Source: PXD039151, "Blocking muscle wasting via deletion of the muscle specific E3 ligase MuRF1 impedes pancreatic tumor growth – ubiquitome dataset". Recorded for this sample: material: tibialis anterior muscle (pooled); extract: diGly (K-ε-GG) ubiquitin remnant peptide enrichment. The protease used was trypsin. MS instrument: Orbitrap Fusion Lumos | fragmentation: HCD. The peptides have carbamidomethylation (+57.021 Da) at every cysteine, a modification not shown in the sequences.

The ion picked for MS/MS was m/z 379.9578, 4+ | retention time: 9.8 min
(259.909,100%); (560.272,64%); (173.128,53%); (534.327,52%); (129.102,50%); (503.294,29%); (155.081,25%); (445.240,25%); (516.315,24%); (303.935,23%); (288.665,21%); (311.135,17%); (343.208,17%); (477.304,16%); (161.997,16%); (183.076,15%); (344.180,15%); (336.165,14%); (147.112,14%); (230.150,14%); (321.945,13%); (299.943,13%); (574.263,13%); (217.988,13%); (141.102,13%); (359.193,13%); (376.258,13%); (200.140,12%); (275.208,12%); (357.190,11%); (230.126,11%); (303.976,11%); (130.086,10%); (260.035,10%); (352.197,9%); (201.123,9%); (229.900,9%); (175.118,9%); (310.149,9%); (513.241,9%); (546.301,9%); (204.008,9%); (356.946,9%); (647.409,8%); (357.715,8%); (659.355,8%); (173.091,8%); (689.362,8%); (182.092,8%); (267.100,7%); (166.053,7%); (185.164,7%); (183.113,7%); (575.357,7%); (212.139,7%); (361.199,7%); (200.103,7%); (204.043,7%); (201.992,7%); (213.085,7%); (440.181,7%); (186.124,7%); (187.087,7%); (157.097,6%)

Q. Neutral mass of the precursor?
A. By the relation M = (m/z − 1.00728) × 4, M is 1515.802 Da.

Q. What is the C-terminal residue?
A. Lysine, symbol K.

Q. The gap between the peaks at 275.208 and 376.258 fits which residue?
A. Gap 101.050: threonine (T), residue mass 101.048.

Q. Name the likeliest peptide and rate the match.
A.
1. QAQEGK[GG]NIGTTKK 0.99

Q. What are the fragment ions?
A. 147.112: y1 +K, 275.208: y2 +K, 376.258: y3 +T, 477.304: y4 +T, 534.327: y5 +G, 647.409: y6 +I, 659.355: y11++, 200.103: b2 +QA, 129.102: y1-H2O, 130.086: y1-NH3, 230.150: y4-H2O++, 516.315: y5-H2O, 182.092: b2-H2O, 183.076: b2-NH3, 310.149: b3-H2O, 311.135: b3-NH3, 440.181: b4-NH3

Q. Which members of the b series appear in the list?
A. b2.

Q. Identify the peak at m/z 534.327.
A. The signal at m/z 534.327 corresponds to y5, namely the last 5 residues (GTTKK), charge 1+.